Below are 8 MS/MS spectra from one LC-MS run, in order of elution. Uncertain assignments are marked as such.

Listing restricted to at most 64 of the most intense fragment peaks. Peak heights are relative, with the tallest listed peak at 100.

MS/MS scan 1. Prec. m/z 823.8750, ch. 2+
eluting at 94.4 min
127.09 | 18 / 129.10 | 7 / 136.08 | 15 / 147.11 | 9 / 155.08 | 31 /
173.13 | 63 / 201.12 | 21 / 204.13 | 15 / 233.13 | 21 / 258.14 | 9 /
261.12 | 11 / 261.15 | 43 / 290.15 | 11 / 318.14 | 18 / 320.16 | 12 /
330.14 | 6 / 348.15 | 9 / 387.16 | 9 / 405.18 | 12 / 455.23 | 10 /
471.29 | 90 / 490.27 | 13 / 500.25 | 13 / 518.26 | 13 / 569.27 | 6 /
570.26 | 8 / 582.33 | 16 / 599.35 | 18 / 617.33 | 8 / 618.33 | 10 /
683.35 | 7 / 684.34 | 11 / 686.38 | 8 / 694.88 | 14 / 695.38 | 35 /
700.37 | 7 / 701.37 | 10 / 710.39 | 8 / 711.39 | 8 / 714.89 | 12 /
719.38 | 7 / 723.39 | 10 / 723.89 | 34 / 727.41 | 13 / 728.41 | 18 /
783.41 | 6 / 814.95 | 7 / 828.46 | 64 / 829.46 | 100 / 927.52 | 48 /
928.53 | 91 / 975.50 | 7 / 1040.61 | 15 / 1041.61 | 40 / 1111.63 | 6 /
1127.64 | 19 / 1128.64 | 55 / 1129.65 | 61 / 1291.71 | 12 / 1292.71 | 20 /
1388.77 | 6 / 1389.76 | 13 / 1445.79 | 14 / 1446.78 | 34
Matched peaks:
| m/z | ion |
|---|---|
| 684.34 | y6 |
| 783.41 | y7 +V |
| 569.27 | y11-18(2+) |
Ranked matches:
* SWFADDAAVAPDPER 60%
* other 40%
Probable co-eluting peptide: SIGPYSLVTQQPLGGK/2 at m/z 822.95, with y1 147.11, b2 201.12, y2 204.13, b3 258.14, y3 261.15, y5 471.29, b5 518.26, y7 727.41, y8 828.46, y9 927.52, y10 1040.61, y11 1127.64

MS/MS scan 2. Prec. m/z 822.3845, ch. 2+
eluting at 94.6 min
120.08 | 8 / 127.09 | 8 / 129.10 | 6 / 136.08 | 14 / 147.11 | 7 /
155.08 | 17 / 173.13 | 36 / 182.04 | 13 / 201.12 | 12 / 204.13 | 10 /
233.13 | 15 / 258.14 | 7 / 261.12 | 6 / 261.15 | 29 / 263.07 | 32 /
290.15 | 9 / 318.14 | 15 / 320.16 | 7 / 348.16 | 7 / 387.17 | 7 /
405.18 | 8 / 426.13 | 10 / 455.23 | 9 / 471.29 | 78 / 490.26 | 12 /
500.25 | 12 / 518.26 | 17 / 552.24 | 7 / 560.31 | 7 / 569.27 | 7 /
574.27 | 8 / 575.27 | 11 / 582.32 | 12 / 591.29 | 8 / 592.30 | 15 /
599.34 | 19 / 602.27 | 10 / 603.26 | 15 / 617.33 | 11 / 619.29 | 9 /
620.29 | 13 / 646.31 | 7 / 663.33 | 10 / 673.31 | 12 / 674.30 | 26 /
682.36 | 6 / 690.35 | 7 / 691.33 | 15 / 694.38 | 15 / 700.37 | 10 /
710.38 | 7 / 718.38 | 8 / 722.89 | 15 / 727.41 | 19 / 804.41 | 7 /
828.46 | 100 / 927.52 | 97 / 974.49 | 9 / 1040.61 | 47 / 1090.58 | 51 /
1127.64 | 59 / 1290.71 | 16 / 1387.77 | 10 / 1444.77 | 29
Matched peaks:
| m/z | ion |
|---|---|
| 147.11 | y1 +K |
| 1090.58 | y9 |
| 263.07 | b2 +DM(ox) |
| 426.13 | b3 +Y |
| 129.10 | y1-18 |
| 258.14 | y2-18 |
| 682.36 | y11-18(2+) |
| 136.08 | Y immonium |
Ranked matches:
* DM(ox)YQPYAQELLEK 90%
Bonds covered: 4 of 12; Protein match: Glutamate--tRNA ligase (gltX, Q1MBL0); Position in protein: 95-107
Probable co-eluting peptide: SIGPYSLVTQQPLGGK/2 at m/z 822.95, with b2 201.12, y2 204.13, y3 261.15, y5 471.29, b5 518.26, b7 718.38, y7 727.41, y8 828.46, y9 927.52, y10 1040.61, y11 1127.64, y12 1290.71, y13 1387.77, y14 1444.77

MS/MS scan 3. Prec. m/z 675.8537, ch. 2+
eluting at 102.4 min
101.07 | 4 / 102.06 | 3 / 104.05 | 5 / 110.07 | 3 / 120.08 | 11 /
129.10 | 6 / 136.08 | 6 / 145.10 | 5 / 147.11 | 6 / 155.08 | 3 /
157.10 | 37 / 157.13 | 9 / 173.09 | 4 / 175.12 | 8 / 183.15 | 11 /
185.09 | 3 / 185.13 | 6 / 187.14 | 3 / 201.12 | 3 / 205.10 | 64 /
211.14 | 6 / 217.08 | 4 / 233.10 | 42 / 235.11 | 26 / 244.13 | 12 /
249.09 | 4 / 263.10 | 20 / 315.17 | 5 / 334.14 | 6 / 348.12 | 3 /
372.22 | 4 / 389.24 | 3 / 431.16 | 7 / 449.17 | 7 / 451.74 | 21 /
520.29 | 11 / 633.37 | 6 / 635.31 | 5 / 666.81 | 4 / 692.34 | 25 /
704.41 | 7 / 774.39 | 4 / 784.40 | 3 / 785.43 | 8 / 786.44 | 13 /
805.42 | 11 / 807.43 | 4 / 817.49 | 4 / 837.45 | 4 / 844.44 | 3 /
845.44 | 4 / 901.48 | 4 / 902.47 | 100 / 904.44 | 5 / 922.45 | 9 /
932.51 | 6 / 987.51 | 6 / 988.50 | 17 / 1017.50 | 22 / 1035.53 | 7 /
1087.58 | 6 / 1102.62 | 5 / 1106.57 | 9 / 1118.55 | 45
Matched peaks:
| m/z | ion |
|---|---|
| 147.11 | y1 +K |
| 807.43 | y7 |
| 922.45 | y8 +D |
| 1035.53 | y9 +L |
| 1106.57 | y10 +A |
| 244.13 | b3 +SGV |
| 315.17 | b4 +A |
| 129.10 | y1-18 |
| 904.44 | y8-18 |
| 120.08 | F immonium |
Ranked matches:
* SGVALDDPFSLTK as its M+1 isotope 75%
* other 25%
Probable co-eluting peptide: TMTDPLGDMLTR/2 at m/z 675.82, with y1 175.12, b2 233.10, b3 334.14, b4 449.17, y4 520.29, y6 692.34, y7 805.42, y8 902.47, y9 1017.50, y10 1118.55

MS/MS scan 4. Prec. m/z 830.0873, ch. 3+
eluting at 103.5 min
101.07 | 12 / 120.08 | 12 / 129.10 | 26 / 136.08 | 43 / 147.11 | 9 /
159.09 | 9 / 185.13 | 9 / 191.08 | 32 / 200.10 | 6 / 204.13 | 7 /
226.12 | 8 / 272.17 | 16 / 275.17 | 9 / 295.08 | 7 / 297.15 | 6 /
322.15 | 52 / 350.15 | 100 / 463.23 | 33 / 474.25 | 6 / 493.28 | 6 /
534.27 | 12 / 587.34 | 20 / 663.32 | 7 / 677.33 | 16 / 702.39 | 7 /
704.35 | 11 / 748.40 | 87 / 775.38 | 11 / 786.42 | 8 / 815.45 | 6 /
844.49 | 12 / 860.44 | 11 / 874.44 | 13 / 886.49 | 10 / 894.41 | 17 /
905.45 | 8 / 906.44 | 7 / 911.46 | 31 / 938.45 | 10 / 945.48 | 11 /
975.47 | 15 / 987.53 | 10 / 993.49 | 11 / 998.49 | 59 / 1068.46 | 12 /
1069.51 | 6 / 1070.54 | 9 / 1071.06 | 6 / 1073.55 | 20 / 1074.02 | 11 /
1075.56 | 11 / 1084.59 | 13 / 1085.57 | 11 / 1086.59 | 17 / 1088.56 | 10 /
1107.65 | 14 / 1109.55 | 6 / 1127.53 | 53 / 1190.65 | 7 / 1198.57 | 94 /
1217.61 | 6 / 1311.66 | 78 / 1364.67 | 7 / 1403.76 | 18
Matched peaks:
| m/z | ion |
|---|---|
| 147.11 | y1 +K |
| 587.34 | y5 |
| 815.45 | y7 +DL |
| 886.49 | y8 +A |
| 987.53 | y9 +T |
| 1403.76 | y13 |
| 702.39 | y13(2+) |
| 677.33 | b7 |
| 129.10 | y1-18 |
| 1068.46 | b11-17 |
| 101.07 | a1 |
| 120.08 | F immonium |
Ranked matches:
* QFGATATDHGVPTAFTADLPLTEK 90%
Bonds covered: 7 of 23; Protein match: Uronate isomerase (RL0099, Q1MN65); Position in protein: 243-266
Probable co-eluting peptide: YWLAESYPASFAAGK/2 at m/z 830.90, with y2 204.13, y3 275.17, b2 350.15, b3 463.23, y5 493.28, b4 534.27, b5 663.32, y8 748.40, y9 911.46, y10 998.49, y11 1127.53, y12 1198.57, y13 1311.66

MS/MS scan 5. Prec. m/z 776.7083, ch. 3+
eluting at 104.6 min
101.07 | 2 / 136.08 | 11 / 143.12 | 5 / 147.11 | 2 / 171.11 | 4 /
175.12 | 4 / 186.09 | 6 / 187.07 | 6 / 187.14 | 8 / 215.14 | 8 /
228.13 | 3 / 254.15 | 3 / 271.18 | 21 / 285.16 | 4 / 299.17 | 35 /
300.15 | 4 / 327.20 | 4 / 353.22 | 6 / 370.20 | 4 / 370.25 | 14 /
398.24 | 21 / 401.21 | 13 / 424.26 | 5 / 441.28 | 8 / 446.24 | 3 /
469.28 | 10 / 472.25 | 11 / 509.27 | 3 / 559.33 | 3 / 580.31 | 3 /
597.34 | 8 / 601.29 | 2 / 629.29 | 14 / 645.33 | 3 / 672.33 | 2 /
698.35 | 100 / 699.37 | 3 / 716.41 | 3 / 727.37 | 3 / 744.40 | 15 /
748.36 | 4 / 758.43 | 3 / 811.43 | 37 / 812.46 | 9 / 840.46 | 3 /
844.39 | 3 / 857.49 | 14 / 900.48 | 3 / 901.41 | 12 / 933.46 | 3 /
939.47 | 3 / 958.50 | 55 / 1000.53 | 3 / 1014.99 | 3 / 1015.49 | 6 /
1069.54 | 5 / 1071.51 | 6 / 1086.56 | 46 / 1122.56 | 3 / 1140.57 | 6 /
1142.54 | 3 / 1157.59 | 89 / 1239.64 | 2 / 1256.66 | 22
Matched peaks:
| m/z | ion |
|---|---|
| 147.11 | y1 +K |
| 672.33 | y5 |
| 844.39 | y7 +GD |
| 901.41 | y8 +G |
| 1071.51 | y10 +GL |
| 1142.54 | y11 +A |
| 933.46 | y18(2+) |
| 1014.99 | y19(2+) +Y |
| 187.07 | b2 +EG |
| 300.15 | b3 +I |
| 101.07 | Q immonium |
| 136.08 | Y immonium |
| 1015.49 | y19(2+) iso1 |
Ranked matches:
* EGIYATATHELAGLGGDSQFYK 45%
* EGIYATATHEIAGLGGDSQFYK 45%

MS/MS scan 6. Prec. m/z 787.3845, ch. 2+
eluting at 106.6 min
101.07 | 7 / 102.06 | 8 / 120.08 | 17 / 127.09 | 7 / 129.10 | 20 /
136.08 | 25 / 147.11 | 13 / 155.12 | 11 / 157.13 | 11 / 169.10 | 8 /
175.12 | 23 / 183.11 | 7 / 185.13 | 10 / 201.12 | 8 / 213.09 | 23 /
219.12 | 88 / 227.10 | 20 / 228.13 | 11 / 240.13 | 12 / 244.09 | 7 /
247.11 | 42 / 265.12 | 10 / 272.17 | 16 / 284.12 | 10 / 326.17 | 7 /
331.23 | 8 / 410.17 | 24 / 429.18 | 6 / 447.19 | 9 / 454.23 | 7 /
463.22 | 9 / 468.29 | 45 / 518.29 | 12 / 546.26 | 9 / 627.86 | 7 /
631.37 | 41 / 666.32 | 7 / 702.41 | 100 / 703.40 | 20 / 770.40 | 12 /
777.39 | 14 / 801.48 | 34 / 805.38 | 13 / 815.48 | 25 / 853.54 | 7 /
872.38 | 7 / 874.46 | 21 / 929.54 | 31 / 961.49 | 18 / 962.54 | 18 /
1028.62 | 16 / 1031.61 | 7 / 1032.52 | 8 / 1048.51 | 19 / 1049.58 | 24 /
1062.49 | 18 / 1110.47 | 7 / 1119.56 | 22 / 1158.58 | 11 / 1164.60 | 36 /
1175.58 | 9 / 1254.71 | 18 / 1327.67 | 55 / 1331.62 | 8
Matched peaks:
| m/z | ion |
|---|---|
| 175.12 | y1 +R |
| 272.17 | y2 +P |
| 468.29 | y4 +PV |
| 631.37 | y5 +Y |
| 702.41 | y6 +A |
| 815.48 | y7 +I |
| 962.54 | y8 +F |
| 1049.58 | y9 +S |
| 1164.60 | y10 +D |
| 1327.67 | y11 +Y |
| 247.11 | b2 +M(ox)V |
| 410.17 | b3 +Y |
| 872.38 | b7 |
| 183.11 | b2-64 |
| 219.12 | a2 |
| 157.13 | IA-28 internal |
| 185.13 | IA internal |
| 463.22 | DSFI internal |
| 120.08 | F immonium |
| 136.08 | Y immonium |
Ranked matches:
* M(ox)VYDSFIAYPVPR 90%
Bonds covered: 10 of 12

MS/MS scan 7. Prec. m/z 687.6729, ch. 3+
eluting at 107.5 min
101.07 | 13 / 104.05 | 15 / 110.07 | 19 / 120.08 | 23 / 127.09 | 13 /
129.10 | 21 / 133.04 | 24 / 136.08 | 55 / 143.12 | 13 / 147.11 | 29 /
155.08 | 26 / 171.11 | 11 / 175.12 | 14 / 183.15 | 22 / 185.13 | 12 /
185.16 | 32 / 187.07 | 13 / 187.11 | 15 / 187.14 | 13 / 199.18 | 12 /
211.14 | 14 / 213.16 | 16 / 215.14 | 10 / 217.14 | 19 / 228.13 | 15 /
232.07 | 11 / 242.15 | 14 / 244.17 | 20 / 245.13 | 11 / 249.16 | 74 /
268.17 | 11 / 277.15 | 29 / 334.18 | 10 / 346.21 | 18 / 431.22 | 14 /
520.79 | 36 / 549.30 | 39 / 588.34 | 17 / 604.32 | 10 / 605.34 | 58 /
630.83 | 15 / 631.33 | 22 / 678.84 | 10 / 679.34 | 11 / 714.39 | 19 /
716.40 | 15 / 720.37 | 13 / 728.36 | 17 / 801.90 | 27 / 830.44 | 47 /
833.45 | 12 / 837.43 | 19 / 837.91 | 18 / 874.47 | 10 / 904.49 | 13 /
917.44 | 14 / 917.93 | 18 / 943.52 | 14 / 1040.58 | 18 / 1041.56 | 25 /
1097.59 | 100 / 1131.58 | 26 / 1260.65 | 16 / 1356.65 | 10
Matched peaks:
| m/z | ion |
|---|---|
| 175.12 | y1 +R |
| 605.34 | y5 |
| 720.37 | y6 +D |
| 833.45 | y7 +L |
| 904.49 | y8 +A |
| 1041.56 | y9 +H |
| 1356.65 | y12 +DAE |
| 678.84 | y12(2+) |
| 728.36 | y13(2+) +V |
| 801.90 | y14(2+) +F |
| 837.43 | y15(2+) +A |
| 917.44 | y16(2+) +C(cam) |
| 228.13 | b3 +GGI |
| 334.18 | VYA internal |
| 110.07 | H immonium |
| 120.08 | F immonium |
| 133.04 | C(cam) immonium |
| 136.08 | Y immonium |
| 679.34 | y12(2+) iso1 |
| 917.93 | y16(2+) iso1 |
Ranked matches:
* GGIC(cam)AFVDAEHALDPVYAR 90%
Bonds covered: 11 of 18

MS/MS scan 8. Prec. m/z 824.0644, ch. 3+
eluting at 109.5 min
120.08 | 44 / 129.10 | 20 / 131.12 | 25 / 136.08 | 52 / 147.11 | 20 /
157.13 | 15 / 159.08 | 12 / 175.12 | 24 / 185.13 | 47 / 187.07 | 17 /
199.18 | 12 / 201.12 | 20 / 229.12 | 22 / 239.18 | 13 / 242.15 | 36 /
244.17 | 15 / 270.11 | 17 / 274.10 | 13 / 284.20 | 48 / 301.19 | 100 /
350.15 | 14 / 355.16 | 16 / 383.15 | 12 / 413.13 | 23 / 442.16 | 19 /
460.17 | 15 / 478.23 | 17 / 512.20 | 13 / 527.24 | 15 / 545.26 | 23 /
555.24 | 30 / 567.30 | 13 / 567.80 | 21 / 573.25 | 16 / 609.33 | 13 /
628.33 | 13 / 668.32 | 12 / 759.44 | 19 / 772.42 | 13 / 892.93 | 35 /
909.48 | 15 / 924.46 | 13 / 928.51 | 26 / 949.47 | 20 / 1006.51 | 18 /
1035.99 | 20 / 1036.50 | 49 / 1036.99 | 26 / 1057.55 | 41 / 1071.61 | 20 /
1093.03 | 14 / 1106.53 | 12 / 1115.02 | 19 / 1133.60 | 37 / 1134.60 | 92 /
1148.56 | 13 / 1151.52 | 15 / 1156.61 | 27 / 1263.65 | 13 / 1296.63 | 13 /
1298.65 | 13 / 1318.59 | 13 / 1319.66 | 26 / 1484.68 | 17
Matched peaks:
| m/z | ion |
|---|---|
| 147.11 | y1 +K |
| 301.19 | y3 +PG |
| 772.42 | y7 |
| 928.51 | y9 +GV |
| 1057.55 | y10 +E |
| 1156.61 | y11 +V |
| 1319.66 | y12 +Y |
| 892.93 | y16(2+) |
| 949.47 | y17(2+) +L |
| 187.07 | b2 +AD |
| 460.17 | b5 +DGT |
| 573.25 | b6 +L |
| 1151.52 | b11 |
| 129.10 | y1-18 |
| 442.16 | b5-18 |
| 555.24 | b6-18 |
| 668.32 | b7-18 |
| 159.08 | a2 |
| 274.10 | a3 |
| 545.26 | a6 |
| 284.20 | LLG internal |
| 120.08 | F immonium |
| 136.08 | Y immonium |
Ranked matches:
* ADDGTLLGM(ox)NFYVEGVDDKLPGK 99%
Bonds covered: 11 of 22

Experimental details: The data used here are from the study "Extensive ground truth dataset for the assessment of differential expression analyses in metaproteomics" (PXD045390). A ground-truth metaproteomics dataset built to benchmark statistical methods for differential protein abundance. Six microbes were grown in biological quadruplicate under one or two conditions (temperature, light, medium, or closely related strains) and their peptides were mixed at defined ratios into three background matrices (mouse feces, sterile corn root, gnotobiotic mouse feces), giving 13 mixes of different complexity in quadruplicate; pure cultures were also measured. Protein digestion was performed with trypsin. Data were collected with HCD fragmentation on Orbitrap Exploris 480.